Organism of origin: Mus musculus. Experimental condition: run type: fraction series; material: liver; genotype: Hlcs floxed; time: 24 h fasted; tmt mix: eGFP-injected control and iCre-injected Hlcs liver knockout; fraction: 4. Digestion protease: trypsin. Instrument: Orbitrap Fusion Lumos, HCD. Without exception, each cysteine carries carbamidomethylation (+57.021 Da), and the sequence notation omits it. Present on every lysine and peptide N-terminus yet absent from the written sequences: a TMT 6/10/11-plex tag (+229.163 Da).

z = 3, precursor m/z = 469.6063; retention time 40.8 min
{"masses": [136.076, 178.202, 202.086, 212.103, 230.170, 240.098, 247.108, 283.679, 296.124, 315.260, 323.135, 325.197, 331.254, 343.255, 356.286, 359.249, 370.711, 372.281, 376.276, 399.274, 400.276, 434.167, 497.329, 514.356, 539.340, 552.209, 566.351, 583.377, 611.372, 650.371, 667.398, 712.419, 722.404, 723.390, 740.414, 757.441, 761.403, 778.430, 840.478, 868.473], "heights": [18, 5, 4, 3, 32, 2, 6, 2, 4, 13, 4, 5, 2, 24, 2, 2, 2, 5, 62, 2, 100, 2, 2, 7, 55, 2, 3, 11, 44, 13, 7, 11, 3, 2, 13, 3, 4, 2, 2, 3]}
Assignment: LGPNEQYK (confidence 99%)
PTMs: only the fixed ones; Monoisotopic mass: 1405.7971 Da; Precursor mass error: -0.0 ppm; Bonds covered: 7 of 7; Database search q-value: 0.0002; From protein: Cytochrome c oxidase subunit NDUFA4 (Ndufa4, Q62425); Location: 57-64; Organism: Mus musculus
Assigned peaks:
mz,ion
136.076,imm(Y)
212.103,PN internal
230.170,tag ion
315.260,a1
343.255,b1
359.249,y1-NH3
372.281,a2
376.276,y1
400.276,b2
497.329,b3
539.340,y2
583.377,a4
611.372,b4
650.371,y3-NH3
667.398,y3
712.419,a5
722.404,b5-H2O
723.390,b5-NH3
740.414,b5
778.430,y4-H2O
840.478,a6
868.473,b6